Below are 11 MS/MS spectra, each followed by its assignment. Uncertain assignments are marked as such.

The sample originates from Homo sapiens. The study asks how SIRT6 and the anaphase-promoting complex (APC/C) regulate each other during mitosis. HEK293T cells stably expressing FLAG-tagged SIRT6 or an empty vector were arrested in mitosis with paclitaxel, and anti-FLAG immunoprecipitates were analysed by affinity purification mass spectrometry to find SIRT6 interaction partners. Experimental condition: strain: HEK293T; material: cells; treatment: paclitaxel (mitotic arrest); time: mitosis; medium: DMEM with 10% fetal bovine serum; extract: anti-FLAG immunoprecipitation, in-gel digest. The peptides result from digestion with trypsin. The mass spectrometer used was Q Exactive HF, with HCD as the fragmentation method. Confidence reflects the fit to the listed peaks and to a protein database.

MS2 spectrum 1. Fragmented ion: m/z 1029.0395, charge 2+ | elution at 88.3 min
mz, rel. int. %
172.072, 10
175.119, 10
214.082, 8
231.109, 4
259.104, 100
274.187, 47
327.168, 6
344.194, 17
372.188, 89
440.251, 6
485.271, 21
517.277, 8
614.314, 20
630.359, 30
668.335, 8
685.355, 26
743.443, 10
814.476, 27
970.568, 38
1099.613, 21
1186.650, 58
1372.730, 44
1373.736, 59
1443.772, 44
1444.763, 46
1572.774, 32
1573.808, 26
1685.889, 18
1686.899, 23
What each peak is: 175.119 -> y1 +R; 274.187 -> y2 +V; 517.277 -> y4 +QD; 630.359 -> y5 +L; 743.443 -> y6 +L; 814.476 -> y7 +A; 970.568 -> y9 +GV; 1099.613 -> y10 +E; 1186.650 -> y11 +S; 1372.730 -> y12 +W; 1443.772 -> y13 +A; 1572.774 -> y14 +E; 1685.889 -> y15 +L; 259.104 -> b2 +(+57.02)-SN; 372.188 -> b3 +I; 485.271 -> b4 +L; 614.314 -> b5 +E; 685.355 -> b6 +A; 668.335 -> b6-NH3; 231.109 -> a2; 344.194 -> a3; 1373.736 -> y12 iso1; 1444.763 -> y13 iso1; 1686.899 -> y15 iso1
Peptide: (+57.02)-SNILEAWSEGVALLQDVR - likely, 70%

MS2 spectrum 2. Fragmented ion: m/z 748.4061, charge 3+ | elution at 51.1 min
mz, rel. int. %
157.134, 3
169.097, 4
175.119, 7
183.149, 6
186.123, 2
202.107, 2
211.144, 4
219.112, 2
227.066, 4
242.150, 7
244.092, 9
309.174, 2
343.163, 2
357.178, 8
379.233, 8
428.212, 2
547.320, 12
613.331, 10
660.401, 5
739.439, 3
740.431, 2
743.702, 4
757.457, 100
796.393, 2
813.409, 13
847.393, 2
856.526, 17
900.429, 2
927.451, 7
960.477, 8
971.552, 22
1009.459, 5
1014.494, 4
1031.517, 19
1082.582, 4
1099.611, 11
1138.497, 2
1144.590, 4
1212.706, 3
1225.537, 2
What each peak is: 175.119 -> y1 +R; 547.320 -> y5; 660.401 -> y6 +L; 757.457 -> y7 +P; 379.233 -> y7^2; 856.526 -> y8 +V; 971.552 -> y9 +D; 1099.611 -> y10 +Q; 613.331 -> b5; 813.409 -> b7 +EA; 960.477 -> b8 +F; 1031.517 -> b9 +A; 1144.590 -> b10 +L; 740.431 -> y7-NH3; 1082.582 -> y10-NH3; 1014.494 -> b9-NH3; 183.149 -> int(PL-CO); 211.144 -> int(PL); 219.112 -> int(AF); 242.150 -> int(LQ); 244.092 -> int(QD); 343.163 -> int(QDV); 357.178 -> int(LQD); 428.212 -> int(ALQD)
Peptide: (+57.02)-IKAQDEAFALQDVPLSSVVR - toss-up, 45%; or IK(+57.02)AQDEAFALQDVPLSSVVR - long shot, 15%; or IKAQD(+57.02)EAFALQDVPLSSVVR - long shot, 10%

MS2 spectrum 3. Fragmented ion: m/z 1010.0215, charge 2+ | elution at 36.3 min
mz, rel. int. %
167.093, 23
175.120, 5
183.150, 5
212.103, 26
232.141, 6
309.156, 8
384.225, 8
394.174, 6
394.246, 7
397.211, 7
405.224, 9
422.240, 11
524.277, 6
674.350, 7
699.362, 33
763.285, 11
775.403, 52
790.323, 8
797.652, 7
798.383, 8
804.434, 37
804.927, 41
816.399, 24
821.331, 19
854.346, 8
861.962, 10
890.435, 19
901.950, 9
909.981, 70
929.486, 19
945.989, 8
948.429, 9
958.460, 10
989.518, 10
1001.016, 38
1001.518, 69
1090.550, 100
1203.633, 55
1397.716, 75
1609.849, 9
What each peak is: 175.120 -> y1 +R; 232.141 -> y2 +G; 674.350 -> y6; 775.403 -> y7 +T; 890.435 -> y8 +D; 1090.550 -> y10 +TV; 1203.633 -> y11 +L; 1397.716 -> y12 +H(+57.02); 699.362 -> y12^2; 804.434 -> y14^2 +PI; 909.981 -> y16^2 +PN; 816.399 -> b7; 929.486 -> b8 +L; 394.174 -> b4-H2O; 798.383 -> b7-H2O; 1001.016 -> precursor-H2O^2; 1001.518 -> precursor-NH3^2; 212.103 -> int(PN); 309.156 -> int(PNP); 405.224 -> int(PIH(+57.02)); 422.240 -> int(PNPI)
Peptide: EAPNPIH(+57.02)LTVDTSLQNGR - likely, 75%

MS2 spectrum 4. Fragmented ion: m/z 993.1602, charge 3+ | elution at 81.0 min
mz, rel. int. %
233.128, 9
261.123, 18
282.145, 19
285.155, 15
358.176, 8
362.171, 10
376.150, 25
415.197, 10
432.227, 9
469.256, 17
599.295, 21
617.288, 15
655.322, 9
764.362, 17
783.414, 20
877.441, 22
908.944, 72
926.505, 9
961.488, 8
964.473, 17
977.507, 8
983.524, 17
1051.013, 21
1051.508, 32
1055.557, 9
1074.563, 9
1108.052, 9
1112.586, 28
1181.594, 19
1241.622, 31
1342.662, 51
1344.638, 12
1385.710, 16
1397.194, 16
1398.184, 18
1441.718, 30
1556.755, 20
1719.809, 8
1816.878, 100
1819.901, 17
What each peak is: 469.256 -> y3 +FFR; 655.322 -> y4 +E(+57.02); 783.414 -> y5 +K; 983.524 -> y7 +SI; 1112.586 -> y8 +E; 1241.622 -> y9 +E; 1342.662 -> y10 +T; 1441.718 -> y11 +V; 1556.755 -> y12 +D; 1719.809 -> y13 +Y; 1816.878 -> y14 +P; 908.944 -> y14^2; 1051.013 -> y17^2 +GNL; 1397.194 -> y23^2; 282.145 -> b3 +SPP; 617.288 -> b6 +YTA; 764.362 -> b7 +F; 877.441 -> b8 +L; 233.128 -> int(PY-CO); 261.123 -> int(PY); 285.155 -> int(LGN); 358.176 -> int(PPY); 362.171 -> int(PYT); 376.150 -> int(PYD); 432.227 -> int(FLGN); 1051.508 -> y17^2 iso1
Peptide: SPPYTAFLGNLPYDVTEESIKE(+57.02)FFR - likely, 70%

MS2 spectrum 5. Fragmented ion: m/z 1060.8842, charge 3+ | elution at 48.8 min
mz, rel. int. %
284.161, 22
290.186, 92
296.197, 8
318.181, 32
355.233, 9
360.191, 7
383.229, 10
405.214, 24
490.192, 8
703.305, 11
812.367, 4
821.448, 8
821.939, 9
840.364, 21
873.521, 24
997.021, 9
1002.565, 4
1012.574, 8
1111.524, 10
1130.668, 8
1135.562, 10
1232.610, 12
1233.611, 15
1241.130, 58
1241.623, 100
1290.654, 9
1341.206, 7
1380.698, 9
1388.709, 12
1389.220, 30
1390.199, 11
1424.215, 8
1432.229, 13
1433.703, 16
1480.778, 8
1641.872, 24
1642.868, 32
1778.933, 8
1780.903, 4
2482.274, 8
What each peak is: 873.521 -> y7; 1002.565 -> y8 +E; 1130.668 -> y9 +K; 1641.872 -> y13; 821.448 -> y13^2; 1778.933 -> y14 +H; 1135.562 -> y18^2; 1241.130 -> y20^2 +PN; 1290.654 -> y21^2 +V; 1388.709 -> y23^2 +PV; 1432.229 -> y24^2 +S; 318.181 -> b2 +(+57.02)-FL; 405.214 -> b3 +S; 1232.610 -> y20-NH3^2; 290.186 -> a2; 284.161 -> int(SPV); 296.197 -> int(PVV); 383.229 -> int(SPVV); 490.192 -> int(PNYD); 703.305 -> int(PNYDNV); 1241.623 -> y20^2 iso1; 1389.220 -> y23^2 iso1; 1642.868 -> y13 iso1
Peptide: (+57.02)-FLSPVVPNYDNVHPNYHKEPFLQQLK - long shot, 35%

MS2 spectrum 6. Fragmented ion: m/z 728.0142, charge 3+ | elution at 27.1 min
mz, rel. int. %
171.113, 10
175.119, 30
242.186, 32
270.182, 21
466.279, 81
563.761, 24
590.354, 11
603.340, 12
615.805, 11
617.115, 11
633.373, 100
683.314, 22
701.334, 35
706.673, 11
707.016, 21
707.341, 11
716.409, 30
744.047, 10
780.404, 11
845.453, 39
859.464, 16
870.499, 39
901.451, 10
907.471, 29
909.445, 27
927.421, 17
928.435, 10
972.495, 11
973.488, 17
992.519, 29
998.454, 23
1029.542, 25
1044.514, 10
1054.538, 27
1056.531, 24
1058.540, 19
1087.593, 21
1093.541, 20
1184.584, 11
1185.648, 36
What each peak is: 175.119 -> y1 +R; 633.373 -> y5; 780.404 -> y6 +M(+15.99); 909.445 -> y7 +E; 1056.531 -> y8 +F; 1184.584 -> y9 +Q; 701.334 -> b5; 927.421 -> b7 +PE; 998.454 -> b8 +A; 563.761 -> b9^2 +Q; 716.409 -> y6-CH4SO; 845.453 -> y7-CH4SO; 992.519 -> y8-CH4SO; 683.314 -> b5-H2O
Peptide: (+57.02)-EKDRDPEAQFEM(+15.99)PYVVR - toss-up, 45%; or EK(+57.02)DRDPEAQFEM(+15.99)PYVVR - long shot, 10%; or EKD(+57.02)RDPEAQFEM(+15.99)PYVVR - long shot, 5%; or EKDRD(+57.02)PEAQFEM(+15.99)PYVVR - long shot, 5%

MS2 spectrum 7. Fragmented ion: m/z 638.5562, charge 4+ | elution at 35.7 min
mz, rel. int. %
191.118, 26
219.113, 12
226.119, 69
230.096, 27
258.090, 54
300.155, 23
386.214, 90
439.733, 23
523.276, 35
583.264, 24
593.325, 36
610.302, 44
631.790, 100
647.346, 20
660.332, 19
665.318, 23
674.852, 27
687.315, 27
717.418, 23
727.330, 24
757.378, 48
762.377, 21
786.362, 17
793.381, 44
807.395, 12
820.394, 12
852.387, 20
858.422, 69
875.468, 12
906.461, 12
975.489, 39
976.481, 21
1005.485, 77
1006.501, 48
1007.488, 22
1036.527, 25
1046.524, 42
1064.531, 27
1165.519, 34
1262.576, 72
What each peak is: 386.214 -> y3 +PNR; 523.276 -> y4 +H; 610.302 -> y5 +S; 757.378 -> y6 +F; 858.422 -> y7 +T; 1005.485 -> y8 +F; 1165.519 -> y9 +C(+57.02); 583.264 -> y9^2; 1262.576 -> y10 +P; 631.790 -> y10^2; 665.318 -> b5; 793.381 -> b6 +Q; 906.461 -> b7 +L; 1064.531 -> b9 +SA; 687.315 -> y11-NH3^2; 975.489 -> b8-H2O; 976.481 -> b8-NH3; 1046.524 -> b9-H2O; 1036.527 -> a9; 226.119 -> int(PQ); 230.096 -> int(PC(+57.02)-CO); 258.090 -> int(PC(+57.02))
Peptide: LH(+15.99)NFHQLSAPQPC(+57.02)FTFSHPNR - long shot, 35%; or LHNFH(+15.99)QLSAPQPC(+57.02)FTFSHPNR - long shot, 35%

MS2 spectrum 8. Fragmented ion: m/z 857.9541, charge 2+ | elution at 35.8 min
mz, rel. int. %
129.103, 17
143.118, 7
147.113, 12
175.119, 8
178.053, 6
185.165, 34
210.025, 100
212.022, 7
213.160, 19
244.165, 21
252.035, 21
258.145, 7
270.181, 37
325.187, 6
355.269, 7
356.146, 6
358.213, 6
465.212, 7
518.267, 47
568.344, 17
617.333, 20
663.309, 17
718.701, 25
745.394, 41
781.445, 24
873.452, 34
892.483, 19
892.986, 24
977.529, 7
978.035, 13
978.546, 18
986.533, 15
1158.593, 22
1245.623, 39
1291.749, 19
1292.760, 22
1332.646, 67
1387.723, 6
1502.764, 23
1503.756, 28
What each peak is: 175.119 -> y1 +R; 518.267 -> y6; 617.333 -> y7 +V; 745.394 -> y8 +Q; 873.452 -> y9 +Q; 986.533 -> y10 +L; 1158.593 -> y11 +D(+57.02); 1245.623 -> y12 +S; 1332.646 -> y13 +S; 1502.764 -> y15 +GL; 213.160 -> b2 +VI; 270.181 -> b3 +G; 185.165 -> a2; 258.145 -> int(GLS); 1503.756 -> y15 iso1
Peptide: VIGLSSD(+57.02)LQQVGGASAR - very likely, 90%

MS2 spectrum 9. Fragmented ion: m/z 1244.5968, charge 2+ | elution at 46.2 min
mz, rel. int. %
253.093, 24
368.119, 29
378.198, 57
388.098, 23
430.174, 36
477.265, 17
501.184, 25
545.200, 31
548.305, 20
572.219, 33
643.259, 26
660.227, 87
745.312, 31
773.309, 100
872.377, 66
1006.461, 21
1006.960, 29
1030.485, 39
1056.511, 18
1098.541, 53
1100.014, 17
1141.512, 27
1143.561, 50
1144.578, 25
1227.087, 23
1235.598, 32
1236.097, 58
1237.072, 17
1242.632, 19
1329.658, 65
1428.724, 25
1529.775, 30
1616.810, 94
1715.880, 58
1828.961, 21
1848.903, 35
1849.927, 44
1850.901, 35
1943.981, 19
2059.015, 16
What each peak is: no ion series assigned
Peptide: no reliable match

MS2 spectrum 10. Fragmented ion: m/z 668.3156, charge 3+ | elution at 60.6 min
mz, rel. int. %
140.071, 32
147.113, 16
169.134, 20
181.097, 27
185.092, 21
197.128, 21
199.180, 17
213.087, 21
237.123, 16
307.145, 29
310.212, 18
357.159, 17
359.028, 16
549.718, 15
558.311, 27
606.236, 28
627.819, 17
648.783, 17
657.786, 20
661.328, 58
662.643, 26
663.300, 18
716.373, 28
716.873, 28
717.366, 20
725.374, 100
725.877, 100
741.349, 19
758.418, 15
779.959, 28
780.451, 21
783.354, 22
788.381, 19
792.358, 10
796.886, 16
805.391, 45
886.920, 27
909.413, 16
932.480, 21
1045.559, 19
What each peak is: 147.113 -> y1 +K; 307.145 -> y2 +C(+57.02); 725.374 -> y12^2; 805.391 -> y13^2 +C(+57.02); 886.920 -> y14^2 +Y; 716.373 -> y12-H2O^2; 716.873 -> y12-NH3^2; 796.886 -> y13-NH3^2; 213.087 -> b2-H2O; 662.643 -> precursor-NH3^3; 310.212 -> int(PVI); 357.159 -> int(C(+57.02)PV); 725.877 -> y12^2 iso1
Peptide: ETYC(+57.02)PVIVDNLIQLC(+57.02)K plus a calcium ion in place of two protons (+37.947 Da), site not determined - toss-up, 40%

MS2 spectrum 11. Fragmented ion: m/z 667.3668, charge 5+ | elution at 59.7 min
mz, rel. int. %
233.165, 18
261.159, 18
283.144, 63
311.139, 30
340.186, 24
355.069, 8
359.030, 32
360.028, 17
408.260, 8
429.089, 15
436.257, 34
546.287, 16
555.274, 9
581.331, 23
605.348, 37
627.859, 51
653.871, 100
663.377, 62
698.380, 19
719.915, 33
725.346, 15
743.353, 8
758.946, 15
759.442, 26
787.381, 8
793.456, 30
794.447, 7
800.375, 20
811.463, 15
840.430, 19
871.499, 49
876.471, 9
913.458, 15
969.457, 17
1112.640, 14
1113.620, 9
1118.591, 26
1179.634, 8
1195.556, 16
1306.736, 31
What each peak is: 546.287 -> y5; 1112.640 -> y10; 605.348 -> y11^2 +P; 1306.736 -> y12 +P; 653.871 -> y12^2; 436.257 -> y12^3; 758.946 -> y14^2 +PL; 794.447 -> y15^2 +A; 871.499 -> y17^2 +PG; 581.331 -> y17^3; 913.458 -> b10; 340.186 -> int(PEL); 555.274 -> int(PLATGD); 759.442 -> y14^2 iso1
Peptide: GIPLATGDTSPEPELLPGAPLPPPKEVIN(+0.98)GNIK - toss-up, 60%; or GIPLATGDTSPEPELLPGAPLPPPKEVINGN(+0.98)IK - long shot, 10%